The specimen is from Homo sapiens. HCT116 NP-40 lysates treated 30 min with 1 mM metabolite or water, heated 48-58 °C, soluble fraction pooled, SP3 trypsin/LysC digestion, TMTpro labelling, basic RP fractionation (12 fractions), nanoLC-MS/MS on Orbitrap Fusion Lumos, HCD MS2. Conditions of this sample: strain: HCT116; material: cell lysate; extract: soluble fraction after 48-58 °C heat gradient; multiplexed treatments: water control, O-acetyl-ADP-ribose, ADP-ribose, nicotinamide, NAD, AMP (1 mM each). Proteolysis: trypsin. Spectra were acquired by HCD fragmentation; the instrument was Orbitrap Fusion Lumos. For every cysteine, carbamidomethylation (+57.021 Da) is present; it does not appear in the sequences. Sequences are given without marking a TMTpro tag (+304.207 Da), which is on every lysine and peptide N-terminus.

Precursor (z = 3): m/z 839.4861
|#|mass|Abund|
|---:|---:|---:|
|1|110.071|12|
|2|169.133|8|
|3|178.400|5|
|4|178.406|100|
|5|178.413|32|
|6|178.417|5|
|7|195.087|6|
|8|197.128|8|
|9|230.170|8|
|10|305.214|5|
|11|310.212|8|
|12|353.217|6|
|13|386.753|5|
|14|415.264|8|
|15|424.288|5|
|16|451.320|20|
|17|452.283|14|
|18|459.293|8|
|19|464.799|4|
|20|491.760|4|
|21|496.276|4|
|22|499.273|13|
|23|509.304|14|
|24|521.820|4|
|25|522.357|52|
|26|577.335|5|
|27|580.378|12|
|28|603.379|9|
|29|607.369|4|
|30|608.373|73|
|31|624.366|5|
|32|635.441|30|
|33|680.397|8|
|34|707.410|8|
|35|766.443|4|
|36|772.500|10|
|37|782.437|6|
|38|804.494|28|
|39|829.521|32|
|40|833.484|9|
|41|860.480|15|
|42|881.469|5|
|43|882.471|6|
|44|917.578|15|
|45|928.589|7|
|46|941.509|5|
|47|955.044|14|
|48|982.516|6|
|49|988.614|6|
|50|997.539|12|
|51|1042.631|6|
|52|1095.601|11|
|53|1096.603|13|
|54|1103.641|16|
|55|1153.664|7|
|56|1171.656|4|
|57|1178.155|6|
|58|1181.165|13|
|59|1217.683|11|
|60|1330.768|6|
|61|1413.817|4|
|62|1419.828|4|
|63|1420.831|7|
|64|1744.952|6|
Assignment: unassigned